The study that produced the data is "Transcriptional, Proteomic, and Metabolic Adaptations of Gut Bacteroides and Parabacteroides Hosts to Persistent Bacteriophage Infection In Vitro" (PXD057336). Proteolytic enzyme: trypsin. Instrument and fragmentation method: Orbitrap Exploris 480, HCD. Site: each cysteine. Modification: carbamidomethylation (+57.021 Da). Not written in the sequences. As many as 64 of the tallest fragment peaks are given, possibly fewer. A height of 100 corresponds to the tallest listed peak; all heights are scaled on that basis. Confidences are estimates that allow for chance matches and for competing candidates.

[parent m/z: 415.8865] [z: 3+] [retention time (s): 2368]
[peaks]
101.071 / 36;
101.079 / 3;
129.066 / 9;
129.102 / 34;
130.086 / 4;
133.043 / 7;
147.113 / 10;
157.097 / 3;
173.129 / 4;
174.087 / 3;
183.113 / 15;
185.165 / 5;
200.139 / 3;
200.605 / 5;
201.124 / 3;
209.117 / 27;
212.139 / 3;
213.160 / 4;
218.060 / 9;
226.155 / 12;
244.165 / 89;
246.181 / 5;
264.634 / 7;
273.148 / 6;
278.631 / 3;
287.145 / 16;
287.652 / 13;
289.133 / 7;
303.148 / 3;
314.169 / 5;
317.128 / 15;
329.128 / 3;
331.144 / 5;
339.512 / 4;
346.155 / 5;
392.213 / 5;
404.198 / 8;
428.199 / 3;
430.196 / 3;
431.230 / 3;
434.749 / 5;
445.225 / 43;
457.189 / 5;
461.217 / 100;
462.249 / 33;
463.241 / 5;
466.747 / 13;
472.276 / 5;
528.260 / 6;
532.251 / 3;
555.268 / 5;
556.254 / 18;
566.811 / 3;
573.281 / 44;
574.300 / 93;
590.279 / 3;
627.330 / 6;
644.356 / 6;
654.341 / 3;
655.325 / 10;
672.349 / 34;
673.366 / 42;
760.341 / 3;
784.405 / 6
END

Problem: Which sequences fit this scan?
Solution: KCGVQVIGCPK [99%]

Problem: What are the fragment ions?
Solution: Imm-Q = 101.07, y1-18 = 129.10, y1-17 = 130.09, Imm-C(cam) = 133.04, y1 = 147.11, internal GV = 157.10, internal VI-28 = 185.17, internal VI = 213.16, internal CG = 218.06, y2-18 = 226.16, y2 = 244.17, b5-17^2 = 278.63, b5^2 = 287.15, y5^2 = 287.65, b2 = 289.13, internal CGV = 317.13, b3-17 = 329.13, internal IGC = 331.14, b3 = 346.16, y3 = 404.20, b4-17 = 428.20, b4 = 445.23, y4 = 461.22, b5-18 = 555.27, b5-17 = 556.25, b5 = 573.28, y5 = 574.30, a6 = 644.36, b6-18 = 654.34, b6-17 = 655.33, b6 = 672.35, y6 = 673.37, y7-17 = 784.41